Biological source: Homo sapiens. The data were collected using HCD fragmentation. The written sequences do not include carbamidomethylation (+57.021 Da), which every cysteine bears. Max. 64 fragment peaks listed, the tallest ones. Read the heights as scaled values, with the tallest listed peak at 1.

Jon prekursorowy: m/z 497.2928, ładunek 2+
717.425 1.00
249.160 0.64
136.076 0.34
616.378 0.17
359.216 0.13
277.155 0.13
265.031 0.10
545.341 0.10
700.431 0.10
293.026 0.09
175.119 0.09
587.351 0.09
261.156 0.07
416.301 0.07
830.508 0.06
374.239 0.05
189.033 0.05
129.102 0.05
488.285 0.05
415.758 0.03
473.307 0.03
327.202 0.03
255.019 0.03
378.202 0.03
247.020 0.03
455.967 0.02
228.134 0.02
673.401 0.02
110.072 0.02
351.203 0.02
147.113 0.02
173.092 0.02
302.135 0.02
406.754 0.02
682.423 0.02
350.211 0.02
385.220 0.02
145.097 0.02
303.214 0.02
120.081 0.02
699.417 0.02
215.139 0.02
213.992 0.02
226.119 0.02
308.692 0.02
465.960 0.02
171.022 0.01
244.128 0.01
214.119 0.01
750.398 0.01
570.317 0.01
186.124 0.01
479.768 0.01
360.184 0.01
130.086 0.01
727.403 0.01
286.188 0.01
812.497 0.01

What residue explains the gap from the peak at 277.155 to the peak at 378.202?
The interval measures 101.047 and matches threonine (T), residue mass 101.048.

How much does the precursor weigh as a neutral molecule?
With 1.00728 as the proton mass, (m/z − 1.00728) × 2 = 992.571 Da.

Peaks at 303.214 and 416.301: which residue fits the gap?
Gap 113.087: leucine or isoleucine (L/I), residue mass 113.084.

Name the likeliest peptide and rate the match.
YITAEIKR - 90%

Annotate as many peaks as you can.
{"imm(Y)": 136.076, "internal-TA-CO": 145.097, "internal-TA": 173.092, "y1": 175.119, "internal-IT": 215.139, "a2": 249.160, "b2": 277.155, "y2-NH3": 286.188, "internal-TAE": 302.135, "y2": 303.214, "y5++": 308.692, "a3": 350.211, "y6++": 359.216, "b3": 378.202, "y7-H2O++": 406.754, "y7++": 415.758, "y3": 416.301, "precursor-H2O++": 488.285, "y4": 545.341, "y5": 616.378, "y6-H2O": 699.417, "y6": 717.425, "y7-H2O": 812.497, "y7": 830.508}

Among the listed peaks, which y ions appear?
y1, y2, y3, y4, y5, y6 and y7.

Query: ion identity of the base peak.
Ion: y6. m/z: 717.425. Corresponds to the last 6 residues (TAEIKR), charge 1+.

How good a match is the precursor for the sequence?
The calculated m/z equals 497.2900; accordingly, the error equals +5.6 ppm.